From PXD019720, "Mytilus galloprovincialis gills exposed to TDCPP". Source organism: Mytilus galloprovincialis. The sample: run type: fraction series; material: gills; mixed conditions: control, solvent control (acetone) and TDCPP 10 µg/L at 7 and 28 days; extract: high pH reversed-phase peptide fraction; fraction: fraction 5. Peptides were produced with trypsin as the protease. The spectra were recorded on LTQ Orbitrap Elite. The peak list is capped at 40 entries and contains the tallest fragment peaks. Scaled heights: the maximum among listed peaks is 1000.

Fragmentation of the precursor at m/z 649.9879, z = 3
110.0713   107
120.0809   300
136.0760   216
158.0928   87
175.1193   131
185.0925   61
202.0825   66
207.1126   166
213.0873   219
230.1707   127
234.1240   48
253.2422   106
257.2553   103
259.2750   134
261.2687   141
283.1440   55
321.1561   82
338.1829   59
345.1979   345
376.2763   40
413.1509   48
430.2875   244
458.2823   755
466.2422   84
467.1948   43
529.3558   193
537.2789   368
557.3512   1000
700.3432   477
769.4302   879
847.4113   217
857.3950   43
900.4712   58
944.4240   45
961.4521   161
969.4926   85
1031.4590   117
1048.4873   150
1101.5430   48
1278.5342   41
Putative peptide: (tmt)-DLVPDMSNFYAQYR
Match probability: 0.99
Calculated mass: 1946.9399 Da | Mass error: +1.0 ppm | Intensity explained: 86% | Protein: Succinate dehydrogenase [ubiquinone] iron-sulfur subunit, mitochondrial (MGAL_10B013957, A0A8B6BH70) | Location: 136-149 | Taxon: Mytilus galloprovincialis | Order not shown by the fragments: P4-D5
Matched peaks: 120.0809 -> immonium F, 136.0760 -> immonium Y, 158.0928 -> y1-NH3, 175.1193 -> y1, 185.0925 -> int(PD-CO), 202.0825 -> int(SN), 213.0873 -> int(PD), 230.1707 -> whole tag, 321.1561 -> y2-NH3, 338.1829 -> y2, 345.1979 -> b1, 430.2875 -> a2, 458.2823 -> b2, 466.2422 -> y3, 529.3558 -> a3, 537.2789 -> y4, 557.3512 -> b3, 700.3432 -> y5, 769.4302 -> b5, 847.4113 -> y6, 900.4712 -> b6, 944.4240 -> y7-NH3, 961.4521 -> y7, 969.4926 -> b7-H2O, 1031.4590 -> y8-NH3, 1048.4873 -> y8, 1101.5430 -> b8